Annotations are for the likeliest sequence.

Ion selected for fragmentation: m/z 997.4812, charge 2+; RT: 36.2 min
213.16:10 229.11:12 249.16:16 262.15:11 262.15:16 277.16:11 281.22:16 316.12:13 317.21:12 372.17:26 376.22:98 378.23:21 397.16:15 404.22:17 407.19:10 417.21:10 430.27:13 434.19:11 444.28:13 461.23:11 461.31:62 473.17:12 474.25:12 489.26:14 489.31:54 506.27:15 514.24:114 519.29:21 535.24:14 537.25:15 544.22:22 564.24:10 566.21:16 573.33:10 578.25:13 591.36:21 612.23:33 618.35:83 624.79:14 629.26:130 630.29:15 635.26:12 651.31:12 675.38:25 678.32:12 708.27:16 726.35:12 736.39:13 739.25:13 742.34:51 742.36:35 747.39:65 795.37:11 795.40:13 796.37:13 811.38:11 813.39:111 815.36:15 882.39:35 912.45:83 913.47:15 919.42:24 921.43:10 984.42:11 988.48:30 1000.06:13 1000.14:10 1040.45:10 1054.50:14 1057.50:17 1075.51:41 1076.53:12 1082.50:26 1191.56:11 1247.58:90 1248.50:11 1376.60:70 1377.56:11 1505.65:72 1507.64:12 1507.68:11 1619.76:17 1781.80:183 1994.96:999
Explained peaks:
- 262.15: y2 +SR
- 514.24: y4 +HD
- 629.26: y5 +D
- 742.34: y6 +L
- 813.39: y7 +A
- 912.45: y8 +V
- 1075.51: y9 +Y
- 1247.58: y11 +GD
- 1376.60: y12 +E
- 1505.65: y13 +E
- 1781.80: y15 +YL
- 213.16: b2 +VI
- 376.22: b3 +Y
- 489.31: b4 +L
- 618.35: b5 +E
- 747.39: b6 +E
- 1082.50: b9 +GDY
- 612.23: y5-NH3
- 795.37: y7-H2O
- 1057.50: y9-H2O
- 882.39: y15-H2O++
- 461.31: a4
- 988.48: p-H2O++
- 249.16: internal IY-CO
- 277.16: internal IY
- 316.12: internal EEG
- 535.24: internal YLEE
Candidate: VIYLEEGDYVALDHDSR
Confidence: confident, 99%
Close rivals: none
Modifications: none | Monoisotopic mass: 1992.9429 Da | Mass error: +2.5 ppm | Explained intensity: 46% | Protein: Glutamine--fructose-6-phosphate aminotransferase [isomerizing] (glmS, Q9ABV2) | Protein positions: 203-219 | Precursor neutral mass: 1992.948 Da | Order not fixed by the main ion series: V1-I2, G7-D8, H14-D15, S16-R17

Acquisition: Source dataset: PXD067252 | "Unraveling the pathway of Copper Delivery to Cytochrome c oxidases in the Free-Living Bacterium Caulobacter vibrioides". The sample material stems from Caulobacter vibrioides NA1000. Sample conditions: strain: NA1000; material: whole cells. Enzyme used for proteolysis: trypsin. Recorded on timsTOF Pro.